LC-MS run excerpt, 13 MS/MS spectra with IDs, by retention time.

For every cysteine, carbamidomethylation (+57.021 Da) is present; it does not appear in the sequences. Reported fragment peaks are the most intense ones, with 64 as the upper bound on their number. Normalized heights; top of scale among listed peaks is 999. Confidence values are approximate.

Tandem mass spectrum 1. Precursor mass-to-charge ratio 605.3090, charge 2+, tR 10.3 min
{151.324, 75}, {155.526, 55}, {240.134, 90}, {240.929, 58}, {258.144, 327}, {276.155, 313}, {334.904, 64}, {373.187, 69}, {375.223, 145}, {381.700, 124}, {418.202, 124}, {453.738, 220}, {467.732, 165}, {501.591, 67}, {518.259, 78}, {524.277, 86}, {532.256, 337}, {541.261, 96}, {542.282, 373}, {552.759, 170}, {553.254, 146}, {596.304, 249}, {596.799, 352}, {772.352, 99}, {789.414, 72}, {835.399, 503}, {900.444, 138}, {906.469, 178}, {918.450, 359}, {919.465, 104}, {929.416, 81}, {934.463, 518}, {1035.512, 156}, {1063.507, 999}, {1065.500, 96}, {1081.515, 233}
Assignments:
* 276.155 = y2
* 375.223 = y3
* 789.414 = y6
* 918.450 = y7
* 835.399 = b6
* 418.202 = b6++
* 934.463 = b7
* 467.732 = b7++
* 1063.507 = b8
* 532.256 = b8++
* 258.144 = y2-H2O
* 900.444 = y7-H2O
* 906.469 = a7
* 1035.512 = a8
* 596.304 = prec-H2O++
* 596.799 = prec-NH3++
Peptide call: YKEREEVEK (very high, 98%)

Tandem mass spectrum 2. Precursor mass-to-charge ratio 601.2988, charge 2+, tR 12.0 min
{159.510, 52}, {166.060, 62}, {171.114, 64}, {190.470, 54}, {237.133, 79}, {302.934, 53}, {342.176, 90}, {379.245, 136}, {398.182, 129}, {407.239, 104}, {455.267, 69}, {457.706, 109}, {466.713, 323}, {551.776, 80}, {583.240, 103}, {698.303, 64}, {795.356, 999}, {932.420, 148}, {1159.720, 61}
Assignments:
* 698.303 = y5
* 795.356 = y6
* 398.182 = y6++
* 932.420 = y7
* 466.713 = y7++
* 171.114 = b2
* 407.239 = b4
* 457.706 = y7-H2O++
* 379.245 = a4
* 237.133 = VH internal
Peptide call: VAVHPECHPR (high, 90%)

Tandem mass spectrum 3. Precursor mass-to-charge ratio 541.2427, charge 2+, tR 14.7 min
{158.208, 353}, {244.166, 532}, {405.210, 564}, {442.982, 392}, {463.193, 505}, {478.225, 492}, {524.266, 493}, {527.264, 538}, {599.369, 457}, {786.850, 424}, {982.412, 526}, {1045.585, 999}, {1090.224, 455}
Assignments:
* 405.210 = y3
* 463.193 = y7++
* 982.412 = y8
Peptide call: VGNM(+15.99)CVTER (high, 90%)

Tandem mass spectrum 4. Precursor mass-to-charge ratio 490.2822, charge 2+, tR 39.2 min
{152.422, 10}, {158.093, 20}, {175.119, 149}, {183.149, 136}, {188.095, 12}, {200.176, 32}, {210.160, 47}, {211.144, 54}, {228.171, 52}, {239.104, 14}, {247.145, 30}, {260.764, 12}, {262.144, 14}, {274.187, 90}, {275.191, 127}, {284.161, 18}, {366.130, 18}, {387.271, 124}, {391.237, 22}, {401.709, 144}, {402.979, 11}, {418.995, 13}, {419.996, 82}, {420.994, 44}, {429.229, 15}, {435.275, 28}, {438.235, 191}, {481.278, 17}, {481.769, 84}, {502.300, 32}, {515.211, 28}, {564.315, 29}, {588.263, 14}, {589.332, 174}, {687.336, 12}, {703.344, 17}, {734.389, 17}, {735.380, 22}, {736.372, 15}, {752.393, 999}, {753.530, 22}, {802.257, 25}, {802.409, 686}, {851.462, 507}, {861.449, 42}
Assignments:
* 175.119 = y1
* 274.187 = y2
* 387.271 = y3
* 502.300 = y4
* 589.332 = y5
* 752.393 = y6
* 851.462 = y7
* 228.171 = b2
* 391.237 = b3
* 158.093 = y1-NH3
* 734.389 = y6-H2O
* 210.160 = b2-H2O
* 211.144 = b2-NH3
* 200.176 = a2
* 481.278 = prec-H2O++
* 481.769 = prec-NH3++
* 366.130 = YSD internal
Peptide call: KVYSDLVR (very high, 99%)

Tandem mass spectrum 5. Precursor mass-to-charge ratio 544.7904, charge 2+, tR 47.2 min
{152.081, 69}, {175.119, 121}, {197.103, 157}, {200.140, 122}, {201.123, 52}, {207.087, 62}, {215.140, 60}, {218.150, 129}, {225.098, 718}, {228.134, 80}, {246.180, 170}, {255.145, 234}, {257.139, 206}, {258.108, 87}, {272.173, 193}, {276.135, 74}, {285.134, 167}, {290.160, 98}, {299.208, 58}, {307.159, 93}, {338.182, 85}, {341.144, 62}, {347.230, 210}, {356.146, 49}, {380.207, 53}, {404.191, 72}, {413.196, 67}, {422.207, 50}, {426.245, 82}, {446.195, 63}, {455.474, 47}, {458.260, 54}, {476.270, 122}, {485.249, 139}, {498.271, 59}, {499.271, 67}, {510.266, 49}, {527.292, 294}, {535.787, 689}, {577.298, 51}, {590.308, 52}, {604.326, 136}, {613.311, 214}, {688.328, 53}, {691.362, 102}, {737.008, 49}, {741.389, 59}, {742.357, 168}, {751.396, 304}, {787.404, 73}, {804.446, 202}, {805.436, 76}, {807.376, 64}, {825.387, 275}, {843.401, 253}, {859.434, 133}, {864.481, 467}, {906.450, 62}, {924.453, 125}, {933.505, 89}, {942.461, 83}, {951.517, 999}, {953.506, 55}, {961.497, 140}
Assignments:
* 246.180 = y2
* 347.230 = y3
* 476.270 = y4
* 604.326 = y5
* 751.396 = y6
* 864.481 = y7
* 951.517 = y8
* 225.098 = b2
* 338.182 = b3
* 485.249 = b4
* 613.311 = b5
* 307.159 = b5++
* 742.357 = b6
* 843.401 = b7
* 422.207 = b7++
* 942.461 = b8
* 458.260 = y4-H2O
* 933.505 = y8-H2O
* 207.087 = b2-H2O
* 825.387 = b7-H2O
* 413.196 = b7-H2O++
* 924.453 = b8-H2O
* 197.103 = a2
* 535.787 = prec-H2O++
* 201.123 = SL internal
* 258.108 = QE internal
* 276.135 = FQ internal
Peptide call: HSLFQETVK (very high, 99%)

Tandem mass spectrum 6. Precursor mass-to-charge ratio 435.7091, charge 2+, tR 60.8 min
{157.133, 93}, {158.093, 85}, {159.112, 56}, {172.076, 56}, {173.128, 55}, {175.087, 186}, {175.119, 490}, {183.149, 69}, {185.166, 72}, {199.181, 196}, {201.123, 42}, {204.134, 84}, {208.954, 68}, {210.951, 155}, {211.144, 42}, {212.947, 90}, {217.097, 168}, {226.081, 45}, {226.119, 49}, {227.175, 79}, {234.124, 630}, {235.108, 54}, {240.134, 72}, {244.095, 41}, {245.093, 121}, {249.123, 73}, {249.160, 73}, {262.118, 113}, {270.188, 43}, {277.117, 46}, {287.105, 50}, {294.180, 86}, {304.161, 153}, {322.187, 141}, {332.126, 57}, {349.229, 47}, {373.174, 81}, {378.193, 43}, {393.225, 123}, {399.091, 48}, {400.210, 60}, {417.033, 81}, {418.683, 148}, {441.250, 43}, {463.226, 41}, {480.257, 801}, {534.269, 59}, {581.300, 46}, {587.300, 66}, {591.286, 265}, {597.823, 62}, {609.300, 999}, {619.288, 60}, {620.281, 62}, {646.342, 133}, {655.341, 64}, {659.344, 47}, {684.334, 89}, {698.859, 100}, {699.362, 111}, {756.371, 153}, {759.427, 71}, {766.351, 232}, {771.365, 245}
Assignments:
* 175.119 = y1
* 322.187 = y2
* 393.225 = y3
* 480.257 = y4
* 609.300 = y5
* 756.371 = y6
* 262.118 = b2
* 158.093 = y1-NH3
* 463.226 = y4-NH3
* 591.286 = y5-H2O
* 245.093 = b2-NH3
* 234.124 = a2
* 249.123 = FE-CO internal
* 277.117 = FE internal
Peptide call: NFESAFR (very high, 99%)

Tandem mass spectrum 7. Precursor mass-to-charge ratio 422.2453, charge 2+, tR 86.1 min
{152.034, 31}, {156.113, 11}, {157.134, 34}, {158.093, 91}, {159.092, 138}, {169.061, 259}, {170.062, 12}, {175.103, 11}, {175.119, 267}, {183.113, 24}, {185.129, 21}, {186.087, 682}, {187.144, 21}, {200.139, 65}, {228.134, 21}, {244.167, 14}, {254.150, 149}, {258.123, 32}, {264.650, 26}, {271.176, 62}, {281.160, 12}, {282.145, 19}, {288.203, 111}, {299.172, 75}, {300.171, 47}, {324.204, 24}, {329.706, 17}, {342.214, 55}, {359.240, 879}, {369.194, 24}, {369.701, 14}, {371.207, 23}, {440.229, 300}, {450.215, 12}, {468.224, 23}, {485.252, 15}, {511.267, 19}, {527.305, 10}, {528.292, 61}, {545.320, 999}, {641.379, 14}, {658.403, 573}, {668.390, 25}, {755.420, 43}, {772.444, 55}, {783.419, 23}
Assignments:
* 175.119 = y1
* 288.203 = y2
* 359.240 = y3
* 545.320 = y4
* 658.403 = y5
* 329.706 = y5++
* 772.444 = y6
* 186.087 = b2
* 299.172 = b3
* 485.252 = b4
* 342.214 = y3-NH3
* 527.305 = y4-H2O
* 528.292 = y4-NH3
* 264.650 = y4-NH3++
* 641.379 = y5-NH3
* 755.420 = y6-NH3
* 169.061 = b2-NH3
* 281.160 = b3-H2O
* 282.145 = b3-NH3
* 468.224 = b4-NH3
* 158.093 = a2
* 271.176 = a3
* 157.134 = AL-CO internal
* 185.129 = AL internal
* 200.139 = NL-CO internal
* 228.134 = NL internal
* 258.123 = WA internal
* 300.171 = LW internal
* 371.207 = LWA internal
* 159.092 = imm W
Peptide call: ANLWALR (very high, 99%)

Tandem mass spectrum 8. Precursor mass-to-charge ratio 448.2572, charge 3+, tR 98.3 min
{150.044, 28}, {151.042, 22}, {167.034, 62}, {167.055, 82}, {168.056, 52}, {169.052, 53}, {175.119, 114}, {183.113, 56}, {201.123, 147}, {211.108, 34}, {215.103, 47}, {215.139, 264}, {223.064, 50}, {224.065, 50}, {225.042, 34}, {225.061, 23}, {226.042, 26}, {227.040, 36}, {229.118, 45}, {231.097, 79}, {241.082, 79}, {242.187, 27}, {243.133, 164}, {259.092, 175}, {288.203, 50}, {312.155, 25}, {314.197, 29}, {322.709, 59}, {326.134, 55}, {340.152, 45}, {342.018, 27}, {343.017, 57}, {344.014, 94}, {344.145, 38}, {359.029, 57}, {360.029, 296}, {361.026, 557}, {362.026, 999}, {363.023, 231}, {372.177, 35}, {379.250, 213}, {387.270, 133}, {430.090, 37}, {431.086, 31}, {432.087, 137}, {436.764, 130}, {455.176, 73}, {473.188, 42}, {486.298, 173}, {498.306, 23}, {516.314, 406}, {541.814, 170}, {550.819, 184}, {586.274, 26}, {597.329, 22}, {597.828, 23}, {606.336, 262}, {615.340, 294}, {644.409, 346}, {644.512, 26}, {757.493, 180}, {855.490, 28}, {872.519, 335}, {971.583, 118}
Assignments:
* 175.119 = y1
* 288.203 = y2
* 387.270 = y3
* 516.314 = y4
* 644.409 = y5
* 322.709 = y5++
* 757.493 = y6
* 379.250 = y6++
* 872.519 = y7
* 436.764 = y7++
* 971.583 = y8
* 486.298 = y8++
* 550.819 = y9++
* 615.340 = y10++
* 243.133 = b2
* 372.177 = b3
* 586.274 = b5
* 498.306 = y4-H2O
* 314.197 = y5-NH3++
* 855.490 = y7-NH3
* 541.814 = y9-H2O++
* 606.336 = y10-H2O++
* 215.139 = a2
* 201.123 = EV-CO internal
* 211.108 = EV-H2O internal
* 215.103 = VD internal
* 229.118 = EV internal
* 231.097 = EE-CO internal
* 241.082 = EE-H2O internal
* 242.187 = LK internal
* 259.092 = EE internal
* 326.134 = EVD-H2O internal
* 344.145 = EVD internal
* 473.188 = EEVD internal
Peptide call: IEEVDLKEVLR (very high, 99%)

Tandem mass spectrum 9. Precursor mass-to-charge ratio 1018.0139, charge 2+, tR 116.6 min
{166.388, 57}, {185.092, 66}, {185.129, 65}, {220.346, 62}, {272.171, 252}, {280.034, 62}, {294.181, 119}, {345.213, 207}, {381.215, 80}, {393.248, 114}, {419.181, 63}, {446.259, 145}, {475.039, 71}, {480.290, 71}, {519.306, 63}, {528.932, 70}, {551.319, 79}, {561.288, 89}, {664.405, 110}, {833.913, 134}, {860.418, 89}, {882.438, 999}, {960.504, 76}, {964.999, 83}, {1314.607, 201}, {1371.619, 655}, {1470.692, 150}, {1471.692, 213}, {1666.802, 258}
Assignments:
* 345.213 = y3
* 446.259 = y4
* 561.288 = y5
* 1314.607 = y11
* 1371.619 = y12
* 1470.692 = y13
* 1666.802 = y15
* 833.913 = y15++
* 882.438 = y16++
* 185.129 = b2
* 664.405 = b7
* 960.504 = b10-H2O
* 185.092 = SP internal
* 294.181 = PPV internal
* 381.215 = SPPV internal
* 393.248 = PPVV internal
* 1471.692 = y13 M+1
Peptide call: IASPPVVGPCYYGIDTPTK (very high, 99%)

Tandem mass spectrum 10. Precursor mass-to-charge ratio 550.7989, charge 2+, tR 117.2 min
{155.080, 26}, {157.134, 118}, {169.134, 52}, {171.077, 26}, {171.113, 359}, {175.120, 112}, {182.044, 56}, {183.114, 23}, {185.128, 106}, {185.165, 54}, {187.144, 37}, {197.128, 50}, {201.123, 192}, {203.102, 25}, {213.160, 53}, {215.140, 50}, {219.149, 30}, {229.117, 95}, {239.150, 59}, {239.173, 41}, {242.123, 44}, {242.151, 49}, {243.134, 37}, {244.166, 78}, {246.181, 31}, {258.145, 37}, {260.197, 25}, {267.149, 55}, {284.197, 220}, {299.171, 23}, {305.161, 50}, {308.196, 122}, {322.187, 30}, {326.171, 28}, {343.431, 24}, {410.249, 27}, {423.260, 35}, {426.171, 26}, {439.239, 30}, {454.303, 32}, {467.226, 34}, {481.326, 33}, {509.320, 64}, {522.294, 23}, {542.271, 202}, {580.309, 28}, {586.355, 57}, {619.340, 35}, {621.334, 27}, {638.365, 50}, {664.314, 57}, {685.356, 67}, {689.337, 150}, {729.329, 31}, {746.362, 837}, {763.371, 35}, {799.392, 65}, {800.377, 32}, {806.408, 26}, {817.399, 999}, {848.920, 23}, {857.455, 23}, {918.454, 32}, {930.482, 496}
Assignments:
* 175.120 = y1
* 322.187 = y2
* 542.271 = y4
* 689.337 = y5
* 746.362 = y6
* 817.399 = y7
* 930.482 = y8
* 171.113 = b2
* 284.197 = b3
* 305.161 = y2-NH3
* 729.329 = y6-NH3
* 800.377 = y7-NH3
* 157.134 = IA-CO internal
* 185.128 = IA internal
* 185.165 = VI-CO internal
* 213.160 = VI internal
* 242.151 = IAG internal
Peptide call: AVIAGFGYFR (very high, 99%)

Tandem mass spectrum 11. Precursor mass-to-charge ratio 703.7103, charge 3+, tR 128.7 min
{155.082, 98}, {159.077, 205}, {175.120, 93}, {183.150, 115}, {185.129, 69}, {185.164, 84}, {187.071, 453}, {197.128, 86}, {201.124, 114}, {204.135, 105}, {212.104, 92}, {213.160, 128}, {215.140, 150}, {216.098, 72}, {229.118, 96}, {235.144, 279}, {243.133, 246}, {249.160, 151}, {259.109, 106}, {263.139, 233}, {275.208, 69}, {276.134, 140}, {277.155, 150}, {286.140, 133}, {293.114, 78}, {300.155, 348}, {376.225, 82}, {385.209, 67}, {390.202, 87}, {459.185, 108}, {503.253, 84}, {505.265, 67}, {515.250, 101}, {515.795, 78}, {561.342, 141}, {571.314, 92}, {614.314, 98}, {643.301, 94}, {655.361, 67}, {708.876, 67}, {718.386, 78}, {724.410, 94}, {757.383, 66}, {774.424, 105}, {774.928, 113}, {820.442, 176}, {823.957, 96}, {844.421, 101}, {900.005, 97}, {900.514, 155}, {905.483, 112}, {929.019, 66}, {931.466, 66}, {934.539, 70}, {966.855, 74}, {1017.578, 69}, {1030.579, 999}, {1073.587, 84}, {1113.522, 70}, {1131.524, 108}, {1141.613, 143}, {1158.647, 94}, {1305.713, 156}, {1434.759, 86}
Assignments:
* 275.208 = y2
* 820.442 = y7
* 1030.579 = y9
* 515.795 = y9++
* 1158.647 = y10
* 1305.713 = y11
* 1434.759 = y12
* 774.424 = y13++
* 823.957 = y14++
* 905.483 = y15++
* 187.071 = b2
* 300.155 = b3
* 1141.613 = y10-NH3
* 571.314 = y10-NH3++
* 708.876 = y12-H2O++
* 159.077 = a2
* 376.225 = IYV internal
* 390.202 = LEF internal
* 505.265 = EIYV internal
* 774.928 = y13++ M+1
Peptide call: GEIYVLEFQPLSETDIKK (very high, 99%)

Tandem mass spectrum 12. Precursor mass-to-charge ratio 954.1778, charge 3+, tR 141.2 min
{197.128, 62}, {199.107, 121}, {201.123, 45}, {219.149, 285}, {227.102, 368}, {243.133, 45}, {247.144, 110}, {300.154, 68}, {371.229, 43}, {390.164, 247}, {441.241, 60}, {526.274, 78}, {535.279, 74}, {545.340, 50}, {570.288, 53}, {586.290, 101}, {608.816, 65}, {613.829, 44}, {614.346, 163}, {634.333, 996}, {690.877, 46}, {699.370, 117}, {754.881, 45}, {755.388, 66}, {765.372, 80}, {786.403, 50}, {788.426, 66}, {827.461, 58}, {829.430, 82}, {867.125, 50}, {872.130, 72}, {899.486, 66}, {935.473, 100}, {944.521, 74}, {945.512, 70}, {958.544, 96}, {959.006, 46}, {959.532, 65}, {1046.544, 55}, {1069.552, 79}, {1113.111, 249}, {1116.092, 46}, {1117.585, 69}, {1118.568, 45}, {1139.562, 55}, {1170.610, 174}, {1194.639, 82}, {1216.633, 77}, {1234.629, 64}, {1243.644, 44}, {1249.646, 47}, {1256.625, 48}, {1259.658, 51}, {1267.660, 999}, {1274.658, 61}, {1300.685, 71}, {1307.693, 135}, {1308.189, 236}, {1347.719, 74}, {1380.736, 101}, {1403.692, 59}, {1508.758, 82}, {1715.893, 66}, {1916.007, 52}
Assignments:
* 545.340 = y4
* 788.426 = y7
* 944.521 = y9
* 1170.610 = y11
* 1267.660 = y12
* 634.333 = y12++
* 1380.736 = y13
* 690.877 = y13++
* 1715.893 = y16
* 1916.007 = y18
* 1113.111 = y21++
* 1194.639 = y22++
* 1307.693 = y24++
* 872.130 = y24+++
* 247.144 = b2
* 945.512 = b8
* 1249.646 = y12-H2O
* 219.149 = a2
* 197.128 = PV internal
* 199.107 = PE-CO internal
* 201.123 = IS internal
* 227.102 = PE internal
* 243.133 = EL internal
* 390.164 = PEY internal
* 586.290 = PEYPV internal
* 699.370 = PEYPVI internal
* 1308.189 = y24++ M+1
Peptide call: VFPEYPVISLSTFLPPEGVGADELRK (high, 90%)

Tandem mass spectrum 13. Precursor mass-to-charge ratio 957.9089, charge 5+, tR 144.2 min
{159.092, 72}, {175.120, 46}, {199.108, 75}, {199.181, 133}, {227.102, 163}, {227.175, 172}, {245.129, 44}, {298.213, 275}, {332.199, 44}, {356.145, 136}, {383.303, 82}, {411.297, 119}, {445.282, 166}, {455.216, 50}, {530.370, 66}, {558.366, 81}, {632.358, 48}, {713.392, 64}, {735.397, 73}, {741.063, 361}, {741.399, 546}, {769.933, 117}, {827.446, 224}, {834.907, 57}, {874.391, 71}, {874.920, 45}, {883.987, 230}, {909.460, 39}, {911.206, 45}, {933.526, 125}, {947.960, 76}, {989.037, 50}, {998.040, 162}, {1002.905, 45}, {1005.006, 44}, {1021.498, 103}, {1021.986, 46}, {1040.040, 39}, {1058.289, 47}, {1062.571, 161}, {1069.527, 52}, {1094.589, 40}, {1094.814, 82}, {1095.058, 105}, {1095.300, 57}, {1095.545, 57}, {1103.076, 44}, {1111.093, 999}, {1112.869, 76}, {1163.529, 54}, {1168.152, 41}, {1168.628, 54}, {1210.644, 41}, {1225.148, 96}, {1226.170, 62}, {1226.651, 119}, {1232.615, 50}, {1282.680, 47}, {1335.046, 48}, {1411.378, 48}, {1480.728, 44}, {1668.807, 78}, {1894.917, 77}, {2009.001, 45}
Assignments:
* 175.120 = y1
* 713.392 = y11++
* 769.933 = y12++
* 827.446 = y13++
* 883.987 = y14++
* 933.526 = y15++
* 998.040 = y16++
* 1062.571 = y17++
* 1111.093 = y18++
* 741.063 = y18+++
* 1225.148 = y20++
* 227.175 = b2
* 298.213 = b3
* 411.297 = b4
* 558.366 = b5
* 1226.651 = b21++
* 989.037 = y16-H2O++
* 199.181 = a2
* 383.303 = a4
* 530.370 = a5
* 199.108 = PT internal
* 227.102 = PE internal
* 245.129 = FP internal
* 332.199 = AIF internal
* 356.145 = PEE internal
* 445.282 = LAIF internal
* 455.216 = DIPE internal
* 159.092 = imm W
* 741.399 = y18+++ M+1
Peptide call: LLAIFPEPLVEQEVSDKEWIDIPEEVLDIYSLWRPTPLHR (high, 90%)

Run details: The sample analysed here came from Aquifex aeolicus. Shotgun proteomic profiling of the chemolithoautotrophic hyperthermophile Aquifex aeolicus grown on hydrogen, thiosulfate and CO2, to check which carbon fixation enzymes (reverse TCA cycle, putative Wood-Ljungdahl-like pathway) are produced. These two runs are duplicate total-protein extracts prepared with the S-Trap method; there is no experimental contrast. Cells lysed, total soluble and membrane proteins solubilised in 5% SDS, trypsin digested on S-Trap micro columns; nano-LC C18 (EASY-spray) on Q Exactive Plus, top-10 data-dependent acquisition, Proteome Discoverer/Sequest search. Conditions of this sample: strain: VF5; material: cells; medium: SME mineral medium with H2/CO2 and thiosulfate; time: late exponential phase; extract: soluble fraction. Digestion was done with trypsin. Fragmentation by HCD.